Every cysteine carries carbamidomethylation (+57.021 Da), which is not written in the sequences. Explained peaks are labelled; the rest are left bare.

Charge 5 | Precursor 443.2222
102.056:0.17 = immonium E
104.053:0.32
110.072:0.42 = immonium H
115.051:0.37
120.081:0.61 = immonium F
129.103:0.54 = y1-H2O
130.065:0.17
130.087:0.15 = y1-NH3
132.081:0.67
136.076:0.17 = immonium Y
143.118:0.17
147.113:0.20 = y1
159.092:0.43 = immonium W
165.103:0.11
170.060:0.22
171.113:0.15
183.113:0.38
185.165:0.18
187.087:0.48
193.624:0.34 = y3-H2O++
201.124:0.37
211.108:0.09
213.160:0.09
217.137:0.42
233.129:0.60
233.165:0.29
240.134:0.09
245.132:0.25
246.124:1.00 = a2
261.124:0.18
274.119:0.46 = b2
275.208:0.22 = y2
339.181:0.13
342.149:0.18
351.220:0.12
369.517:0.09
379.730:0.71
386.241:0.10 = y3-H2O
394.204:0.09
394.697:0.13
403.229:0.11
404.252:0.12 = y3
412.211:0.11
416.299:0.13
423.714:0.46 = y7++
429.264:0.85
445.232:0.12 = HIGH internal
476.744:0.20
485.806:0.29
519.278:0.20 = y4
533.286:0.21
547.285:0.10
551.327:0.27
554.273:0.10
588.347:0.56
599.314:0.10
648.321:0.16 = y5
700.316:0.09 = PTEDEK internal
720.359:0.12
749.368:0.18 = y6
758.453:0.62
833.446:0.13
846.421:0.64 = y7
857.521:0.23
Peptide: SWLFQHIGHPYPTEDEKK
P(correct): 99%
Alternatives: -
Formula: C103H146N26O29 | Error: -0.1 ppm | Intensity explained: 38% | Backbone bonds with an ion: 8 of 17 | Neutral mass: 2211.075 Da | Residues the ladder does not order: S1-W2, L3-Y11

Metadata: The sample was prepared from Homo sapiens. Recorded for this sample: material: bladder tissue; method: LC-MS/MS, Q Exactive HF. The sample was digested using trypsin. MS2 fragmentation method: HCD.